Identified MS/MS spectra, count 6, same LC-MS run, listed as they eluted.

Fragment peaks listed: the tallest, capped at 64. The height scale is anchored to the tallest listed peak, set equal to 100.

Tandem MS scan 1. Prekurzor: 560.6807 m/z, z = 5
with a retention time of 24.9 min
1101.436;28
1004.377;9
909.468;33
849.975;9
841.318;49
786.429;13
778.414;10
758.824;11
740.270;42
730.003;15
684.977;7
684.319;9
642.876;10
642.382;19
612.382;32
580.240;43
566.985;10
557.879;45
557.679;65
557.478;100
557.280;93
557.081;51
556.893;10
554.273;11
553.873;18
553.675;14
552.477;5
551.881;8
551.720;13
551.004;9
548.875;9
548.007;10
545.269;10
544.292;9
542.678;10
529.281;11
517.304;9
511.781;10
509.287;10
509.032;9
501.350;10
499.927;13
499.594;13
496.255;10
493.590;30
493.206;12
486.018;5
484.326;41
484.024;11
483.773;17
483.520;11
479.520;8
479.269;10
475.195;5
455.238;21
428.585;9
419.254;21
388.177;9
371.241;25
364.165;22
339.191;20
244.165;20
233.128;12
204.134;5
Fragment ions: y2 +GK (204.13), y3 +C[Carbamidomethyl] (364.17), y4 +E (493.21), y5 +S (580.24), y6 +C[Carbamidomethyl] (740.27), y7 +T (841.32), y8 +Y (1004.38), y9 +P (1101.44), y13 2+ (758.82), y17 3+ (684.32), y18 3+ +H (730.00), b3 +RTL (371.24), b4 +L (484.33), b5 +Q (612.38), b8 2+ +HQR (517.30), b10 2+ +IH (642.38), b10 3+ (428.59), b14 2+ (849.98), b14 3+ (566.99), y4-H2O (475.20), prec-H2O 5+ (557.08), prec-NH3 5+ (557.28), prec-NH3 5+ M+1 (557.48), prec-NH3 5+ M+2 (557.68), prec-NH3 5+ M+3 (557.88)
Shortlist:
1. RTLLQHQRIHTGEKPYTC[Carbamidomethyl]SEC[Carbamidomethyl]GK 0.99
Formula: C117H191N39O37S2 | Calculated monoisotopic mass: 2798.3705 Da | Source protein: Zinc finger protein 250 (ZNF250, P15622) | Location: 352-374

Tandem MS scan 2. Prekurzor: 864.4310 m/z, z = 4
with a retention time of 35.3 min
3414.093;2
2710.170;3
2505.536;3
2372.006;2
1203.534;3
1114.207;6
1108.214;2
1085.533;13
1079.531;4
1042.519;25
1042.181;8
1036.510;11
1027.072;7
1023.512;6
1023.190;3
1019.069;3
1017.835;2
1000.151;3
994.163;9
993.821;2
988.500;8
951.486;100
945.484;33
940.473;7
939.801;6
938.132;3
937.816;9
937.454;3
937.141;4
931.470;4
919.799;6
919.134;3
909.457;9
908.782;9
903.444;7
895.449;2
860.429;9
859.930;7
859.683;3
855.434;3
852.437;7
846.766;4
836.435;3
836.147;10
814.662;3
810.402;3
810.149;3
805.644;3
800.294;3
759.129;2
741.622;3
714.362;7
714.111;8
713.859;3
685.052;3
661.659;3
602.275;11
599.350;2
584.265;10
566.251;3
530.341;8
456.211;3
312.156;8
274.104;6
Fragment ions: y4 (530.34), y15 3+ (599.35), y17 2+ +QE (1027.07), y17 3+ (685.05), y21 3+ (852.44), y22 3+ +E (895.45), y23 3+ +A (919.13), y24 3+ +P (951.49), y25 3+ +Q (994.16), y26 3+ +S (1023.19), y27 3+ +G (1042.18), y29 3+ +SE (1114.21), b6 (602.28), b3-H2O (312.16), b5-H2O (456.21), b6-H2O (584.27), prec-H2O 4+ (859.68), prec-NH3 4+ (859.93), internal-SEG (274.10), y27 3+ M+1 (1042.52)
Shortlist:
1. LSEGSQPAEEEEDQETPSRNLRVRADRNLK as its M+1 isotope 0.90
Formula: C140H233N47O55 | Calculated monoisotopic mass: 3452.6880 Da | Source protein: Apoptotic chromatin condensation inducer in the nucleus (ACIN1, Q9UKV3) | Location: 239-268

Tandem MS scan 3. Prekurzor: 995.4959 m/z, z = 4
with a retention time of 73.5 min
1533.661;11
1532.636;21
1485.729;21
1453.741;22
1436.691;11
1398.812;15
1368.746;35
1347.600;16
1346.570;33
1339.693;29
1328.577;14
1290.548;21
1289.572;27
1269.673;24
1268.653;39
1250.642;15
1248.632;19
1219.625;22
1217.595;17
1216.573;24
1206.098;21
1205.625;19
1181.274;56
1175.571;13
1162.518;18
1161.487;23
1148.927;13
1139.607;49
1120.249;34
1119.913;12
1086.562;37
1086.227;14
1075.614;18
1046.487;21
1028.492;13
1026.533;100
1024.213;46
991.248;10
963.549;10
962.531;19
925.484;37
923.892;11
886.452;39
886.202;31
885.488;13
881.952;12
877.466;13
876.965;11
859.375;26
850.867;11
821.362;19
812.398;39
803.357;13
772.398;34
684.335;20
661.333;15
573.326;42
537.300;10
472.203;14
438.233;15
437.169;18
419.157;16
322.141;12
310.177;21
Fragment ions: y5 (573.33), y13 (1398.81), y27 3+ (1024.21), y29 3+ +GE (1086.23), y30 3+ +T (1119.91), y31 3+ +S (1148.93), y32 3+ +P (1181.27), y33 3+ +D (1219.63), y34 3+ +S (1248.63), b3 +AYS (322.14), b4 +D (437.17), b4-H2O (419.16), y29 3+ M+1 (1086.56), y30 3+ M+1 (1120.25)
Shortlist:
1. AYSDPSTGEPATYGELQQRC[Carbamidomethyl]RPDQLTGLSLLPLSEK as its M+1 isotope 0.85
2. something else 0.15
Formula: C171H273N47O60S | Calculated monoisotopic mass: 3976.9477 Da | Source protein: Plectin (PLEC, Q15149) | Location: 3317-3352

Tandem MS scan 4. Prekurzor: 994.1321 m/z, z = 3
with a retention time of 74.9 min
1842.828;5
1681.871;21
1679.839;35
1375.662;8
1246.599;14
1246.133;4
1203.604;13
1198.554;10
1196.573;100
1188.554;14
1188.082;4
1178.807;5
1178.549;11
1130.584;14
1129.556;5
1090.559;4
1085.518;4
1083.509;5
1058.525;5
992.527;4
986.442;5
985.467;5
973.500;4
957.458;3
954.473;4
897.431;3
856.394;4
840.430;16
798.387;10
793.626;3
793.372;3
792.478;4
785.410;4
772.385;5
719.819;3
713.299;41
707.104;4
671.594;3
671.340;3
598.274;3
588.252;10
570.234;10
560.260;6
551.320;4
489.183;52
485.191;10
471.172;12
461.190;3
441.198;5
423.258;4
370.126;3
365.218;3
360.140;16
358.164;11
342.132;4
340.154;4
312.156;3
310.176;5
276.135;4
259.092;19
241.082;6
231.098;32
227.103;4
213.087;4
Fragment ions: y2 +YK (310.18), y3 +L (423.26), y4 +Q (551.32), y13 (1679.84), y13 2+ (840.43), y15 2+ +LD (954.47), y17 2+ +EE (1083.51), y19 2+ +PE (1196.57), b2 +TE (231.10), b3 +E (360.14), b4 +E (489.18), b5 +V (588.25), b2-H2O (213.09), b3-H2O (342.13), b4-H2O (471.17), b5-H2O (570.23), a4 (461.19), a5 (560.26), internal-PE (227.10), internal-EE-H2O (241.08), internal-EE (259.09), internal-EEV (358.16), internal-PEEE (485.19), internal-PEEEL (598.27), internal-PEEELD (713.30)
Shortlist:
1. TEEEVPEEELDPEERDNFLQQLYK as its M+1 isotope 0.90
Formula: C129H195N31O50 | Calculated monoisotopic mass: 2978.3669 Da | Source protein: AT-rich interactive domain-containing protein 4A (ARID4A, P29374) | Location: 298-321

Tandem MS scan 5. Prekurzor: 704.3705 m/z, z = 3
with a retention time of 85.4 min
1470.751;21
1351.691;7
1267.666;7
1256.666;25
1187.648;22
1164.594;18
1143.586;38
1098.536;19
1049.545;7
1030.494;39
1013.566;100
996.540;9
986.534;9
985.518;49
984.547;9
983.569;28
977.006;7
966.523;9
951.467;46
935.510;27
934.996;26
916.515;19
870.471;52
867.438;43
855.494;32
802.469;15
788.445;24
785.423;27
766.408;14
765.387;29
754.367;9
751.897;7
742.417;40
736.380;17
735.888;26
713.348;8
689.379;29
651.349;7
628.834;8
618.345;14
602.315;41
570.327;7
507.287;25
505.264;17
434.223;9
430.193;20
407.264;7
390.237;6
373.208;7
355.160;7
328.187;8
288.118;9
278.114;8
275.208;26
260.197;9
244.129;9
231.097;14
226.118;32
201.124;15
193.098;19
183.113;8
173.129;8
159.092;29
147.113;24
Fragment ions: y1 +K (147.11), y2 +K (275.21), y3 +D (390.24), y4 +D (505.26), y5 +P (602.32), y7 +HQ (867.44), y7 2+ (434.22), y8 +Y (1030.49), y9 +L (1143.59), y10 +I (1256.67), y10 2+ (628.83), y12 +DV (1470.75), y12 2+ (735.89), y13 2+ +V (785.42), y15 2+ +GL (870.47), y16 2+ +E (935.00), y17 2+ +T (985.52), y3-NH3 (373.21), y4-H2O 2+ (244.13), y6-NH3 (713.35), y17-NH3 2+ (977.01), internal-TEG (288.12), internal-LVD (328.19)
Shortlist:
1. [Acetyl]-VTEGLVDVILYHQPDDKK 0.99
Formula: C95H151N23O31 | Calculated monoisotopic mass: 2110.0946 Da | Source protein: Heterogeneous nuclear ribonucleoprotein R (HNRNPR, O43390) | Location: 269-286

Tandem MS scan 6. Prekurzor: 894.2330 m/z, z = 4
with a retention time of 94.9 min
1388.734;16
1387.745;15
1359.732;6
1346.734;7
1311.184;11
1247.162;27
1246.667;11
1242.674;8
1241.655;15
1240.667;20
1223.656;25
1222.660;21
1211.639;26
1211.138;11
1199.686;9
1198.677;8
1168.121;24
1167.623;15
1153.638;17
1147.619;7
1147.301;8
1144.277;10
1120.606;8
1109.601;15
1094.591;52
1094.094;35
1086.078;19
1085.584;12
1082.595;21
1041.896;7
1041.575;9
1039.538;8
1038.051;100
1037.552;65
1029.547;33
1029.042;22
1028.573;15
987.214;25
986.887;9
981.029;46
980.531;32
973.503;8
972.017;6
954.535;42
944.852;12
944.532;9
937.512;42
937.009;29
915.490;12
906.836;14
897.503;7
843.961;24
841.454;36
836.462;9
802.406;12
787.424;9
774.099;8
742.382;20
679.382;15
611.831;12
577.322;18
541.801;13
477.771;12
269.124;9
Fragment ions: y11 2+ (679.38), y13 2+ +TD (787.42), y14 2+ +L (843.96), y16 2+ +SV (937.01), y17 2+ +S (980.53), y18 2+ +N (1037.55), y19 2+ +L (1094.09), y20 2+ +F (1167.62), y21 2+ +S (1211.14), y22 2+ +A (1246.67), y25 3+ +VLQ (944.85), b6 (742.38), b7 +V (841.45), b8 +L (954.54), b8 2+ (477.77), b9 +Q (1082.60), b9 2+ (541.80), b10 +A (1153.64), b10 2+ (577.32), b11 +S (1240.67), b12 +F (1387.75), b29 3+ (1109.60), y17-NH3 2+ (972.02), y18-NH3 2+ (1029.04), y19-NH3 2+ (1085.58), b8-NH3 (937.51), b11-H2O (1222.66), b11-NH3 (1223.66), b11-H2O 2+ (611.83), a12 (1359.73), y17 2+ M+1 (981.03), y18-NH3 2+ M+1 (1029.55), y18 2+ M+1 (1038.05), y19-NH3 2+ M+1 (1086.08), y19 2+ M+1 (1094.59), y20 2+ M+1 (1168.12), y21 2+ M+1 (1211.64), y22 2+ M+1 (1247.16)
Shortlist:
1. [Carbamyl]-TAEQLRVLQASFLNSSVLTDEELNRLRAQTK 0.90
Formula: C152H257N47O52 | Calculated monoisotopic mass: 3572.8911 Da | Source protein: Zinc fingers and homeoboxes protein 1 (ZHX1, Q9UKY1) | Location: 576-606

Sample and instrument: Organism(s): Homo sapiens. Sample conditions: strain: U2OS; treatment: untreated; time: 0 h; extract: His10-SUMO-2 conjugate purification (denaturing). Proteins were subjected to digestion with trypsin. MS2 fragmentation method: HCD.